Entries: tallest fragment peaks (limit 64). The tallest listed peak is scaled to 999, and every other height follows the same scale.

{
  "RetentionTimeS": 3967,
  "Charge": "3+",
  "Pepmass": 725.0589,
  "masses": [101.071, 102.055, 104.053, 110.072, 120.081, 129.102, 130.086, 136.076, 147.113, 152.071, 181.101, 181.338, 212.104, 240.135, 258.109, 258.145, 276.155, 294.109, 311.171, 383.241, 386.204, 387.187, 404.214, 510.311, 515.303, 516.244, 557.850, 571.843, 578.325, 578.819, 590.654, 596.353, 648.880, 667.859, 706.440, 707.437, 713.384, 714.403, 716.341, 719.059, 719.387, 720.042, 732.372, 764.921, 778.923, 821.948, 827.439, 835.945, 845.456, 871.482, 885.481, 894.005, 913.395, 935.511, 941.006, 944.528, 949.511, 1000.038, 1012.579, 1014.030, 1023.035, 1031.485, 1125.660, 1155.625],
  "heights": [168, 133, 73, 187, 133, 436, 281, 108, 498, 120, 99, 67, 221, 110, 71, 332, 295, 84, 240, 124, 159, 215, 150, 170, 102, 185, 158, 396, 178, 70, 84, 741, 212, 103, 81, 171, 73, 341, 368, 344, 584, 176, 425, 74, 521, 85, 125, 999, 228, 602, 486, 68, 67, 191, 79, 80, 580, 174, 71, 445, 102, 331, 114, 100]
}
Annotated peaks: 147.11 [y1 +K] | 276.16 [y2 +E] | 404.21 [y3 +Q] | 1031.49 [y9] | 516.24 [y9^2+] | 515.30 [b9^2+] | 571.84 [b10^2+ +L] | 648.88 [b12^2+ +PG] | 714.40 [b13^2+ +M] | 778.92 [b14^2+ +E] | 835.95 [b15^2+ +N] | 885.48 [b16^2+ +V] | 949.51 [b17^2+ +Q] | 1014.03 [b18^2+ +E] | 129.10 [y1-18] | 130.09 [y1-17] | 258.15 [y2-18] | 386.20 [y3-18] | 387.19 [y3-17] | 1012.58 [b9-17] | 1125.66 [b10-17] | 101.07 [a1] | 719.06 [parent-18^3+] | 719.39 [parent-17^3+] | 258.11 [int(QE)] | 102.06 [imm(E)] | 104.05 [imm(M)] | 120.08 [imm(F)]
Proposed sequence: QLFRRVASALPGMENVQEK, high, 99%
Modifications: none | Theoretical neutral mass: 2172.1474 Da | Intensity explained: 59% | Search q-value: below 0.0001 | Species: Mus musculus

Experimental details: Species of origin: Mus musculus. Digested with trypsin. The mass spectrometer used was Q Exactive HF, with HCD as the fragmentation method.